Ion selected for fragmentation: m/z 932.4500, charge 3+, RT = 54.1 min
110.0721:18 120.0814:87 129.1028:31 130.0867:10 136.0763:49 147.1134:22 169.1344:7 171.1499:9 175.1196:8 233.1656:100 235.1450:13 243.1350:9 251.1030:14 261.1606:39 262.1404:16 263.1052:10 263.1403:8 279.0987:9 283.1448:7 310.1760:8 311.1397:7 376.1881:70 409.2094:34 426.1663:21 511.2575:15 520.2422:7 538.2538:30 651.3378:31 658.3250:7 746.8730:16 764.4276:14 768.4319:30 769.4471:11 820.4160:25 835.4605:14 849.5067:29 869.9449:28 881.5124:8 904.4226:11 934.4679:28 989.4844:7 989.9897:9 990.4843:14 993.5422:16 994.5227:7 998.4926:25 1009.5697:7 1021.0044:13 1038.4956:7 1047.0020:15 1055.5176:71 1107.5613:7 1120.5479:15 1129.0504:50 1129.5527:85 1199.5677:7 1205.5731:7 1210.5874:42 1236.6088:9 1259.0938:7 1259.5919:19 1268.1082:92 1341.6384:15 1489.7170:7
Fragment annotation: 147.11 [y1 +K], 262.14 [y2 +D], 409.21 [y3 +F], 538.25 [y4 +E], 651.34 [y5 +L], 764.43 [y6 +L], 835.46 [y7 +A], 1107.56 [y10 +NGT], 746.87 [y13 2+ +RDN], 820.42 [y14 2+ +F], 869.94 [y15 2+ +V], 934.47 [y16 2+ +E], 998.49 [y17 2+ +Q], 1055.52 [y18 2+ +N], 1129.05 [y19 2+ +F], 1210.59 [y20 2+ +Y], 1268.11 [y21 2+ +D], 1341.64 [y22 2+ +F], 261.16 [b2 +LF], 376.19 [b3 +D], 1129.55 [b19 2+], 129.10 [y1-H2O], 130.09 [y1-NH3], 520.24 [y4-H2O], 989.48 [y17-H2O 2+], 989.99 [y17-NH3 2+], 1047.00 [y18-NH3 2+], 1259.59 [y21-NH3 2+], 1120.55 [b19-H2O 2+], 1259.09 [b21-NH3 2+], 233.17 [a2], 243.14 [int(LE)], 251.10 [int(DY-CO)], 263.11 [int(FD)], 279.10 [int(DY)], 283.14 [int(YF-CO)], 311.14 [int(YF)], 426.17 [int(FDY)], 120.08 [immonium F], 136.08 [immonium Y], 990.48 [y17-NH3 2+ iso1]
Likeliest peptide: LFDYFNQEVFRDNNGTALLEFDK (0.99)
Modifications: none
Theoretical neutral mass: 2794.3239 Da
Precursor error: +1.5 ppm
Matched intensity: 82%
Cleavages seen: 18 of 22
Protein: Inositol polyphosphate-5-phosphatase A (INPP5A, Q14642)
Organism: Homo sapiens
Order not fixed by the main ion series: R11-N13, N14-T16

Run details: Species sampled: Homo sapiens. The protein sample was treated with trypsin for digestion. Frag. method: HCD.